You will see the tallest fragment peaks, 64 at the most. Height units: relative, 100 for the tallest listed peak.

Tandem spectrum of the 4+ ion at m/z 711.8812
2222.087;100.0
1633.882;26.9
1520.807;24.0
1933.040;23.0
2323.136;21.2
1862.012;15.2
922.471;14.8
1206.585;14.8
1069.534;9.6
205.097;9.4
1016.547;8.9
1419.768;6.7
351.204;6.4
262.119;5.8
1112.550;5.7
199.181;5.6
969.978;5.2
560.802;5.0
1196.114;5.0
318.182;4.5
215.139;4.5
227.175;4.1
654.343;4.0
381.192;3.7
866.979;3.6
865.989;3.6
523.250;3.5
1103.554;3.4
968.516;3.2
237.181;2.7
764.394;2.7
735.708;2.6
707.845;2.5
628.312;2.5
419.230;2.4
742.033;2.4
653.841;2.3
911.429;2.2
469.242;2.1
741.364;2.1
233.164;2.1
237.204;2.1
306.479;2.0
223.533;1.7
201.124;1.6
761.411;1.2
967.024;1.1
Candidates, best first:
1. LIVEGDDAVAEVLTLWPHADRQQLR - probable, 90%
Mods: none; Molecular formula: C126H202N36O39; Theoretical neutral mass: 2843.4930 Da; Matched intensity: 35%; Precursor neutral mass: 2843.496 Da; Residues whose order the peaks leave open: V3-A8, P17-R25
What each peak is:
* 560.802 = y9^2+
* 653.841 = y10^2+
* 1419.768 = y11
* 1520.807 = y12
* 1633.882 = y13
* 866.979 = y14^2+
* 1862.012 = y15
* 1933.040 = y16
* 967.024 = y16^2+
* 1016.547 = y17^2+
* 227.175 = b2
* 1112.550 = b11
* 1103.554 = y9-17
* 199.181 = a2

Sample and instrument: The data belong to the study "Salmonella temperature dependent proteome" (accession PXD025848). In terms of species, the sample is from Salmonella enterica subsp. enterica serovar Typhimurium str. 14028S. The study examines how Salmonella Typhimurium adapts its proteome to growth outside the host, combining nutrient-rich (LB) or minimal (PCN) medium with growth temperatures from 8 °C to 37 °C. Whole-cell lysates of wild-type cultures at late-log phase were analysed by label-free quantification, with three biological replicates per condition. Each lower temperature was compared with 37 °C in the same medium. Conditions of this sample: strain: 14028s (NCTC 12023); genotype: wild type; material: whole cell lysate; treatment: growth temperature 20 °C; medium: LB medium. Protease for the digest: trypsin. Instrument | Q Exactive.